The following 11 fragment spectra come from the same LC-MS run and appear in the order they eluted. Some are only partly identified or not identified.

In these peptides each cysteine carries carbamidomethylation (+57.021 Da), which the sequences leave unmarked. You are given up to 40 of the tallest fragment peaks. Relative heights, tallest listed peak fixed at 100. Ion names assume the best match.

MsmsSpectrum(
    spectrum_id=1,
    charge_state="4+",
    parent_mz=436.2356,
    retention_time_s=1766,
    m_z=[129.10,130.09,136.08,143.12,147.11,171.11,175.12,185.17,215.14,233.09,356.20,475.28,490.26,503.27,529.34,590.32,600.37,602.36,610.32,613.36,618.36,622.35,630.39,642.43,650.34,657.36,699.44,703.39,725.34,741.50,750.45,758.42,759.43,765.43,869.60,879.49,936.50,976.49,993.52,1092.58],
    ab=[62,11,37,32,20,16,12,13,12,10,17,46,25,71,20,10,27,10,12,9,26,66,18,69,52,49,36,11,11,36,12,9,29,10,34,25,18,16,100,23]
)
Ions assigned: {"y1": 147.11, "y5": 490.26, "y6": 618.36, "y7": 765.43, "y10": 993.52, "y11": 1092.58, "b3": 356.20, "b4": 503.27, "b5": 650.34, "y1-H2O": 129.10, "y1-NH3": 130.09, "y10-NH3": 976.49, "a4": 475.28, "a5": 622.35}
Peptide call: ARQFFVGGNFKANGTK 99%
Modified residues: none
Matched intensity: 49%
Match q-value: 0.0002

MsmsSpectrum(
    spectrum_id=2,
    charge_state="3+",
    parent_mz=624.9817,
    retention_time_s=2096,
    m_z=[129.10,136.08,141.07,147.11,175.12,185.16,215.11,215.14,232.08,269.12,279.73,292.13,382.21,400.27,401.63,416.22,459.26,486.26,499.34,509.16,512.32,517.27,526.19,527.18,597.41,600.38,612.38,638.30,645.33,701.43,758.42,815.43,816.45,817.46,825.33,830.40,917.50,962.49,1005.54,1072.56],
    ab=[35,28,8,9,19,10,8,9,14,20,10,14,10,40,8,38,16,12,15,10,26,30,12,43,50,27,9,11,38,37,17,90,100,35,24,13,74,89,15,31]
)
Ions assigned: {"y1": 175.12, "y3": 400.27, "y4": 499.34, "y5": 600.38, "y6": 701.43, "y7": 816.45, "y8": 917.50, "y8²⁺": 459.26, "b5-H2O": 526.19, "b5-NH3": 527.18, "b8-H2O": 825.33}
Peptide call: QGDNEIEGLTDTTVPKR 90%
Modified residues: none
Matched intensity: 37%
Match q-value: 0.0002

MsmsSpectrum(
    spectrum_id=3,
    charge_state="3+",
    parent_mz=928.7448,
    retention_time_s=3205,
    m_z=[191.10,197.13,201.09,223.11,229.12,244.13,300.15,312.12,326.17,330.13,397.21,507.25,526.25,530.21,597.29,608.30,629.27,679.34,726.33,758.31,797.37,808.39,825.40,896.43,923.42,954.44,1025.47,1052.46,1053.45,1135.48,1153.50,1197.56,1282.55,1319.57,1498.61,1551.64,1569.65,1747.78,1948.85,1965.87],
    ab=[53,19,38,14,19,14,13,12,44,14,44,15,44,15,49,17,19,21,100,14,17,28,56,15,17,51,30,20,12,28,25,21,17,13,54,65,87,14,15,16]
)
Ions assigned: {"y2": 191.10, "b4": 507.25, "b5": 608.30, "b6": 679.34, "b7": 808.39, "b8": 923.42, "b9": 1052.46, "b10": 1153.50, "b11": 1282.55, "b13": 1498.61, "b14": 1569.65, "b18": 1965.87, "y3-H2O": 244.13, "y12-H2O": 1197.56, "b10-H2O": 1135.48, "b14-H2O": 1551.64, "b16-H2O": 1747.78, "b18-NH3": 1948.85, "a2": 223.11, "internal PV": 197.13, "internal AE": 201.09, "internal VE": 229.12, "internal VEA": 300.15, "internal EAE-H2O": 312.12, "internal PVE": 326.17, "internal EAE": 330.13, "internal APVE": 397.21, "internal PVEAE": 526.25, "internal PVEAEA": 597.29}
Peptide call: SYKQTAEDETETDAPVEAEAEVEATA 90%
Modified residues: none
Matched intensity: 71%
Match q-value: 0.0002

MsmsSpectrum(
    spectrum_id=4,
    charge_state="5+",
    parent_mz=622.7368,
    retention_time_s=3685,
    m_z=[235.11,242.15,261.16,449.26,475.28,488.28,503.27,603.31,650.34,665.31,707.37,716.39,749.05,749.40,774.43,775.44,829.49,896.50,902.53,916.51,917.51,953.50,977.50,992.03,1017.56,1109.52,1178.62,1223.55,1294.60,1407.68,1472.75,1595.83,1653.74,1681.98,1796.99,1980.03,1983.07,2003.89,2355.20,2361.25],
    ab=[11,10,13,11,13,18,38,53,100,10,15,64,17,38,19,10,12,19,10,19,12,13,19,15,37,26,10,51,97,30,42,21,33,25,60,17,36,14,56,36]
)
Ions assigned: {"y2": 261.16, "y4": 488.28, "y5": 603.31, "y6": 716.39, "y8": 916.51, "y9": 1017.56, "y22": 2361.25, "b4": 503.27, "b5": 650.34, "b6": 749.40, "b9": 977.50, "b18": 1980.03, "a4": 475.28, "internal QI": 242.15}
Peptide call: ARQFFVGGNFKANGTKQQITSIIDNLNK 90%
Modified residues: none
Matched intensity: 41%
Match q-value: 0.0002

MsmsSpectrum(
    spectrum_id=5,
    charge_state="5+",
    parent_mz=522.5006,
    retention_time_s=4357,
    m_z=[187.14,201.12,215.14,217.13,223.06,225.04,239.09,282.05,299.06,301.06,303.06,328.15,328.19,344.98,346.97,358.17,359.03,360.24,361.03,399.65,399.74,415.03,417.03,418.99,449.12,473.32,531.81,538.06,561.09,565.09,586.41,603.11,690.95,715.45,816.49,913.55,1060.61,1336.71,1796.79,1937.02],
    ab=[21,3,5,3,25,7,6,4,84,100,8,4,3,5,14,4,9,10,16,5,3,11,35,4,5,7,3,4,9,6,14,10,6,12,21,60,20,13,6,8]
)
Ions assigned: {"y3": 360.24, "y4": 473.32, "y5": 586.41, "y6": 715.45, "y7": 816.49, "y8": 913.55, "y9": 1060.61, "b2": 215.14, "b12": 1336.71, "y7-H2O²⁺": 399.74, "a2": 187.14, "internal PTE": 328.15, "internal DLV": 328.19}
Peptide call: TLTAVHDKILEDLVFPTEIIGKR 90%
Modified residues: none
Matched intensity: 33%
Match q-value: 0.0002

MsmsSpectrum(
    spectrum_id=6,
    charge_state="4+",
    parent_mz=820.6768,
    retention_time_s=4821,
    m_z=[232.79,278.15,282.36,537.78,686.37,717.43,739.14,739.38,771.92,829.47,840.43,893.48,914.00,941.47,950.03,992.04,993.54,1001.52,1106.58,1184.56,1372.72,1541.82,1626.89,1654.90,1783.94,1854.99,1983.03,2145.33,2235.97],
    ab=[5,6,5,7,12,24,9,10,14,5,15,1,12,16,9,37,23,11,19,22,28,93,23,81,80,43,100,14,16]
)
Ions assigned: {"y2": 278.15, "y6": 739.38, "y7": 840.43, "y8": 941.47, "y10": 1184.56, "b12²⁺": 686.37, "b14": 1541.82, "b15": 1654.90, "b16": 1783.94, "b17": 1854.99, "b19": 1983.03, "b19²⁺": 992.04, "b28³⁺": 1001.52}
Peptide call: FRAPEALFRPADLGLEAAGIDQTTFNSIMK 90%
Modified residues: none
Matched intensity: 71%
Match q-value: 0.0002

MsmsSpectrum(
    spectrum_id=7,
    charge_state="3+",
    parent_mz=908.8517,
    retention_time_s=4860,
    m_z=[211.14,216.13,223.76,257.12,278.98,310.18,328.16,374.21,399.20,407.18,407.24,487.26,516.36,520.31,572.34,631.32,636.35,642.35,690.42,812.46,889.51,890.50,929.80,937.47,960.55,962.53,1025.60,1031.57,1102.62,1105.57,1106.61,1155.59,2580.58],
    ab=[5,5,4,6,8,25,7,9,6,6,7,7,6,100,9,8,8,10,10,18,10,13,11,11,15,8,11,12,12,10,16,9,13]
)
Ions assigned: {"y2": 310.18, "y4": 520.31, "y6": 690.42, "y8": 889.51, "y9": 960.55, "y11": 1102.62, "b2": 216.13, "b7": 642.35, "internal IP": 211.14, "internal ANA": 257.12, "internal AAAN": 328.16, "internal PLY": 374.21}
Peptide call: SKLGANAILGVSLAAANAAAAAQGIPLYK 90%
Modified residues: none
Matched intensity: 51%
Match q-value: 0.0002

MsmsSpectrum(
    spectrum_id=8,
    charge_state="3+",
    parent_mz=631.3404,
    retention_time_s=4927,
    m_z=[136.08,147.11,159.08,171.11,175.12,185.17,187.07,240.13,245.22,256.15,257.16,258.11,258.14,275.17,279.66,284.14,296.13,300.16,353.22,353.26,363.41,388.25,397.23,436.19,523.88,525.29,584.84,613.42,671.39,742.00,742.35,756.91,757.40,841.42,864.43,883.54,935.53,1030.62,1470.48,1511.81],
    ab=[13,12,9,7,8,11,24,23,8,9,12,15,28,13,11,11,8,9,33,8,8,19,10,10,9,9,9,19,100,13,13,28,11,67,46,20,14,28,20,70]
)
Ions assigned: {"y1": 147.11, "y2": 275.17, "y3": 388.25, "y5": 671.39, "y7": 883.54, "y8": 1030.62, "y13": 1511.81, "y2-H2O": 257.16, "y2-NH3": 258.14, "a3": 240.13, "internal GTH": 296.13, "internal PWL": 397.23}
Peptide call: [-17.0265]-QGVIGEGTHFLVPWLQK 90%
Modified residues: cyclisation to pyroglutamate on the N-terminus
Matched intensity: 43%
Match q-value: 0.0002

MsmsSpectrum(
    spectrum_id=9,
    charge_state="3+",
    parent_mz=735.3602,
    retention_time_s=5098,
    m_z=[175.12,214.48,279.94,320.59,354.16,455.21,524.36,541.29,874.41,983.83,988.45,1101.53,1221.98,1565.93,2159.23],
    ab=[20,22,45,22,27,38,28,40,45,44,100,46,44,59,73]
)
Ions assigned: {"y1": 175.12, "y5": 541.29, "y8": 874.41, "y9": 988.45, "y10": 1101.53, "b3": 354.16, "b4": 455.21}
Peptide call: [-17.0265]-QELTSLADVYINDAFGTAHR 90%
Modified residues: cyclisation to pyroglutamate on the N-terminus
Matched intensity: 48%
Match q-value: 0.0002

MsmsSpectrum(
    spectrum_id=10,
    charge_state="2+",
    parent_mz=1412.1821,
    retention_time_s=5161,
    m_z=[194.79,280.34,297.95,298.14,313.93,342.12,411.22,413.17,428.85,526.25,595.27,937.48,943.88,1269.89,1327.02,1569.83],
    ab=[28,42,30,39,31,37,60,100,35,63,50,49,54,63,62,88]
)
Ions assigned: {"y8": 937.48, "b3": 342.12, "b4": 413.17, "b5": 526.25, "b6-H2O": 595.27, "internal PEA": 298.14, "internal PEAI": 411.22}
Peptide call: DPEAISLAWSADGQNLFAGYTDNVIR 60%

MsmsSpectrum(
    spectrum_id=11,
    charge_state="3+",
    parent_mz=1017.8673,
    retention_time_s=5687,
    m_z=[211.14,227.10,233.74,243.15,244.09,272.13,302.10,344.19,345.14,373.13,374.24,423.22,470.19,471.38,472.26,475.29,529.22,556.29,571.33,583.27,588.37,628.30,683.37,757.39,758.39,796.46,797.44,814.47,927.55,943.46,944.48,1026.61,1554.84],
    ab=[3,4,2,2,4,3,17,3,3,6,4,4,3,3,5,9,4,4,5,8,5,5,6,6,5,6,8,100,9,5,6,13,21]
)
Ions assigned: {"y3": 374.24, "y4": 475.29, "y5": 588.37, "y7": 814.47, "y8": 927.55, "y9": 1026.61, "y14": 1554.84, "b3": 302.10, "b4": 373.13, "b5": 470.19, "b6": 583.27, "b9": 943.46, "y7-H2O": 796.46, "y7-NH3": 797.44, "a4": 345.14, "internal PI": 211.14, "internal PE": 227.10, "internal NK": 243.15, "internal NE": 244.09, "internal DVG": 272.13, "internal TNK": 344.19, "internal PIFNV": 571.33, "internal PELTNK": 683.37}
Peptide call: DADAPIFNVADVGLVGDLNEVIPELTNKL 90%
Modified residues: none
Matched intensity: 85%
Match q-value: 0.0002

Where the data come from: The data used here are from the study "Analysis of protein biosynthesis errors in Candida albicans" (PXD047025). The analysed material came from Candida albicans. The peptides result from digestion with trypsin. Spectra from Q Exactive.